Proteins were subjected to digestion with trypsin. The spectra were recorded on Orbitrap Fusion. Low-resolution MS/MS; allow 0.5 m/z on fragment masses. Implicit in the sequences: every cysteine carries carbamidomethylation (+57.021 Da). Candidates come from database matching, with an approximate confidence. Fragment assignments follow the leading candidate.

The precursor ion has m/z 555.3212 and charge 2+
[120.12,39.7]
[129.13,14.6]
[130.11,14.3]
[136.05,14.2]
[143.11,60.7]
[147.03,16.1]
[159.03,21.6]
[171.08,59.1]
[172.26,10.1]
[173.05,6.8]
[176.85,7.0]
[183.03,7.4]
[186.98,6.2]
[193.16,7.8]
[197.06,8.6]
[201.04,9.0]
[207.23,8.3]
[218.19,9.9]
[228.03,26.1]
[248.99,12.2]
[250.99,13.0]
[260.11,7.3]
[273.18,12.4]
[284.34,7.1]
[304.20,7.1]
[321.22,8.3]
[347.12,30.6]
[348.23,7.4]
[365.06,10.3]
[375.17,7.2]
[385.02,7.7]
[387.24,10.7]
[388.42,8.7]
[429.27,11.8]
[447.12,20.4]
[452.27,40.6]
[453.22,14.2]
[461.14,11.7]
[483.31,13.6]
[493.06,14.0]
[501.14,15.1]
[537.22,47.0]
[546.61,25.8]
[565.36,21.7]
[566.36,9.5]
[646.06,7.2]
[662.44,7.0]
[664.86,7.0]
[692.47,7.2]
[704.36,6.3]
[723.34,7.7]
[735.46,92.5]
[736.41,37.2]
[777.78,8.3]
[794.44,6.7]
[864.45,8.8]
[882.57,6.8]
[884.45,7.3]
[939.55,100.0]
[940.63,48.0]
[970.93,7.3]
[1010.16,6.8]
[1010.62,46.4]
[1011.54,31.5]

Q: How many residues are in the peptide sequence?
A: Residues: 11.

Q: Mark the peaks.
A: y1 at 147.03, y2 at 218.19, y4 at 452.27, y5 at 565.36, y7 at 735.46, y8 at 882.57, y9 at 939.55, y10 at 1010.62, b2 at 171.08, b3 at 228.03, b4 at 375.17, y1-H2O at 129.13, a2 at 143.11, y8-H2O or a9 at 864.45, prec-H2O(2+) at 546.61, F immonium at 120.12, y4 isotope at 453.22, y5 isotope at 566.36, y7 isotope at 736.41, y9 isotope at 940.63, y10 isotope at 1011.54

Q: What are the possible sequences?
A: VAGFGLISFAK
Confidence: 0.99